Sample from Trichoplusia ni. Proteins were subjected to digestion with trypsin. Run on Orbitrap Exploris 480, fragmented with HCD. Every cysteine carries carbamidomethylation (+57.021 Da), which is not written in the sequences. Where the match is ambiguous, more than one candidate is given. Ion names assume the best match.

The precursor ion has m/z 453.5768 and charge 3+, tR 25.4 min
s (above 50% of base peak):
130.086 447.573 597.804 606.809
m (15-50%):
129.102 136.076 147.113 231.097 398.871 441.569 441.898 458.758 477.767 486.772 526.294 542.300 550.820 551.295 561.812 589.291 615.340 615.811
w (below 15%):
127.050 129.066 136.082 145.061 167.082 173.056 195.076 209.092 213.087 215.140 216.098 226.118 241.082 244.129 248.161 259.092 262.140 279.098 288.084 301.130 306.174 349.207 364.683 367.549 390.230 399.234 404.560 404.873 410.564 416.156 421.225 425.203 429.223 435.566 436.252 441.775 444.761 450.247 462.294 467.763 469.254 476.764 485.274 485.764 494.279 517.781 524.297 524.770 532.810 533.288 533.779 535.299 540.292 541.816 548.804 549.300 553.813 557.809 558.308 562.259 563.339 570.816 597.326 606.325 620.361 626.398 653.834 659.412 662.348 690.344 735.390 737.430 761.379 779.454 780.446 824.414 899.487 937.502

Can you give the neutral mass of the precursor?
A neutral mass of 1357.709 Da follows from (m/z − 1.00728) × 3.

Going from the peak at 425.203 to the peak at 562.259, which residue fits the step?
Between the peaks lies a gap of 137.056, matching histidine (H), for which the residue mass is 137.059.

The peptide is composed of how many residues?
Peptide length = 10 residues.

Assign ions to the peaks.
129.10 y1-H2O+, 130.09 y1-NH3+, 136.08 immonium Y, 147.11 y1+, 231.10 a2+, 241.08 b2-H2O+, 244.13 y2-H2O+, 259.09 b2+, 262.14 y2+, 279.10 YD internal, 301.13 HY internal, 367.55 y8+++, 390.23 b6-H2O++, 399.23 b6++, 410.56 y9+++, 416.16 HYD internal, 425.20 y3+, 429.22 y6-NH3++, 447.57 precursor-H2O+++, 458.76 b7-H2O++, 467.76 b7++, 485.27 y7-H2O++, 485.76 y7-NH3++, 494.28 y7++, 540.29 b8-H2O++, 541.82 y8-H2O++, 549.30 b8++, 550.82 y8++, 562.26 y4+, 597.80 b9-H2O++, 606.81 b9++, 615.34 y9++, 779.45 b6-H2O+

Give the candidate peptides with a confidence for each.
1. EELLRRHYDK [confident, 99%]